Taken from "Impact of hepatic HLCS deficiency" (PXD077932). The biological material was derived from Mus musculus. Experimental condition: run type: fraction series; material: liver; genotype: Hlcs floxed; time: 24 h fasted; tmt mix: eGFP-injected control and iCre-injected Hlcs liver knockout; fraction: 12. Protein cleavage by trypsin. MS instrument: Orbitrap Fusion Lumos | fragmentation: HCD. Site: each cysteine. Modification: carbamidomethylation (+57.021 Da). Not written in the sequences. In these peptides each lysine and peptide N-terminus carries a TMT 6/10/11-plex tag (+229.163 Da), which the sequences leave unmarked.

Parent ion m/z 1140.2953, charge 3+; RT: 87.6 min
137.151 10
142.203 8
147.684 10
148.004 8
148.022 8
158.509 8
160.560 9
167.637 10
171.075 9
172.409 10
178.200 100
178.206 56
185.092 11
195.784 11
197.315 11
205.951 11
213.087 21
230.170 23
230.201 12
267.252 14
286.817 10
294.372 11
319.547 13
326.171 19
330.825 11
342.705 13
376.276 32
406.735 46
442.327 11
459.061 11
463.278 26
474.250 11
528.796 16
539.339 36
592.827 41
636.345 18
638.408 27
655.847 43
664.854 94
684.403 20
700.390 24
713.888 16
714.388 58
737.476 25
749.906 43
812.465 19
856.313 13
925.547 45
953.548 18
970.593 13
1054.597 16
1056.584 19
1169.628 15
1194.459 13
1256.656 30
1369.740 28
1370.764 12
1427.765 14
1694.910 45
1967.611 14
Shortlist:
1. GLFHGAIMQSGVALLPDLISDTSEVVYK, 0.99
Modifications: only the fixed ones
Mass error: +0.5 ppm
Intensity explained: 64%
Protein: Pyrethroid hydrolase Ces2a (Ces2a, Q8QZR3)
Measured neutral mass: 3417.864 Da
Peak annotations: y1 at 376.276; y2 at 539.339; y3 at 638.408; y4 at 737.476; y6 at 953.548; y7 at 1054.597; y8 at 1169.628; y9 at 1256.656; y10 at 1369.740; y13 at 1694.910; b4 at 684.403; b4++ at 342.705; b6 at 812.465; b6++ at 406.735; b7 at 925.547; b7++ at 463.278; b8 at 1056.584; b8++ at 528.796; b9++ at 592.827; b10++ at 636.345; b11++ at 664.854; b12 at 1427.765; b12++ at 714.388; b13++ at 749.906; b11-H2O++ at 655.847; PD-CO internal at 185.092; PD internal at 213.087; LPD internal at 326.171; intact tag at 230.170